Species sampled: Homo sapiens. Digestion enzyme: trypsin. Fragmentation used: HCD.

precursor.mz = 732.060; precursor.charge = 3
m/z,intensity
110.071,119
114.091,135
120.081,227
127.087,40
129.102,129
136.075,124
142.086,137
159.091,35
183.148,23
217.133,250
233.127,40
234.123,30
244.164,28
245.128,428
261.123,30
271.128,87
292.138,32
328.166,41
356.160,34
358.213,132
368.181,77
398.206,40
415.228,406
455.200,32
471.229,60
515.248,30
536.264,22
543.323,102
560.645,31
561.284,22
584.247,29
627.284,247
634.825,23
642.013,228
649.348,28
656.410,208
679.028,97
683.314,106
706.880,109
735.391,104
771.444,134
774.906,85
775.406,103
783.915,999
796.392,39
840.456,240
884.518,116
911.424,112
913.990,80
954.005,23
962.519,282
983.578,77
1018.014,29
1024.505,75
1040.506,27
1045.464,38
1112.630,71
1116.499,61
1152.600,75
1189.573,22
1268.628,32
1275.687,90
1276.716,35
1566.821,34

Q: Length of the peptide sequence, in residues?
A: 19 residues long.

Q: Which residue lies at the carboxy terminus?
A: Lysine [K].

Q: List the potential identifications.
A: [Acetyl]-VEPFLPGHYEVLDLKPNGK
Posterior probability: 90%

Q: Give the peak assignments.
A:
415.228 y4
543.323 y5
656.410 y6
884.518 y8
983.578 y9
1112.630 y10
1275.687 y11
706.880 y12^2
735.391 y13^2
1566.821 y14
783.915 y14^2
840.456 y15^2
913.990 y16^2
962.519 y17^2
642.013 y17^3
142.086 b1
271.128 b2
368.181 b3
515.248 b4
129.102 y1-H2O
398.206 y4-NH3
774.906 y14-H2O^2
775.406 y14-NH3^2
954.005 y17-NH3^2
114.091 a1
217.133 internal-PF-CO
245.128 internal-PF
292.138 internal-PGH
358.213 internal-PFL
455.200 internal-PGHY
584.247 internal-PGHYE
649.348 internal-PFLPGH
683.314 internal-PGHYEV
110.071 imm. H
120.081 imm. F
136.075 imm. Y